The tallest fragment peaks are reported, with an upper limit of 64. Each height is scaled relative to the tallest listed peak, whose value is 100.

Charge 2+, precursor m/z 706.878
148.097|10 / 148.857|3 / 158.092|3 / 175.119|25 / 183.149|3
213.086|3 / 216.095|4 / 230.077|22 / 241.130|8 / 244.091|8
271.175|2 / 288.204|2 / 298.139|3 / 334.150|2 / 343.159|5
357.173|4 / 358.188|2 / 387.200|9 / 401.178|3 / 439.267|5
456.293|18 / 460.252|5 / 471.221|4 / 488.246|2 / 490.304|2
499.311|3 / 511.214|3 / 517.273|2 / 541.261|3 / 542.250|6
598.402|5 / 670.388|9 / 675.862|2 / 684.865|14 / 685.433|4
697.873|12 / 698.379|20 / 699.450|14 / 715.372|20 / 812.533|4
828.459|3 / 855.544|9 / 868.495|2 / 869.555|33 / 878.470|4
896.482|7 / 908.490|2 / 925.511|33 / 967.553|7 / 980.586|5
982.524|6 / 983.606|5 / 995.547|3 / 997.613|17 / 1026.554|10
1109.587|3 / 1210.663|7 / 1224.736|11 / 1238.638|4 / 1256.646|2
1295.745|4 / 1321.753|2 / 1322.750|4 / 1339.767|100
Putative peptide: (+42.01)-STRTPLPTVNER (confidence 0.99)
Chemical formula: C59H101N19O21; Monoisotopic mass: 1411.7419 Da; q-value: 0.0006; Neutral mass: 1411.741 Da; Order not shown by the fragments: S1-R3, P7-T8
Ions assigned: 175.119: y1; 517.273: y4; 715.372: y6; 358.188: y6^2; 828.459: y7; 925.511: y8; 1026.554: y9; 387.200: b3; 488.246: b4; 698.379: b6; 896.482: b8; 995.547: b9; 1109.587: b10; 1238.638: b11; 158.092: y1-NH3; 401.178: y3-NH3; 908.490: y8-NH3; 213.086: b2-H2O; 471.221: b4-NH3; 878.470: b8-H2O; 460.252: a4; 670.388: a6; 967.553: a9; 697.873: prec-H2O^2; 343.159: VNE internal; 541.261: PTVNE internal

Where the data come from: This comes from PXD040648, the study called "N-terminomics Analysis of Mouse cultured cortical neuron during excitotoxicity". The material is from Mus musculus. Conditions of this sample: strain: C57BL/6; material: primary cortical neurons (embryonic, 7 days in vitro); medium: neurobasal medium with B27; extract: N-terminal peptide enrichment (TAILS); fraction: fraction 1. Proteolysis was carried out with trypsin. Instrument: LTQ Orbitrap (fragmentation by HCD).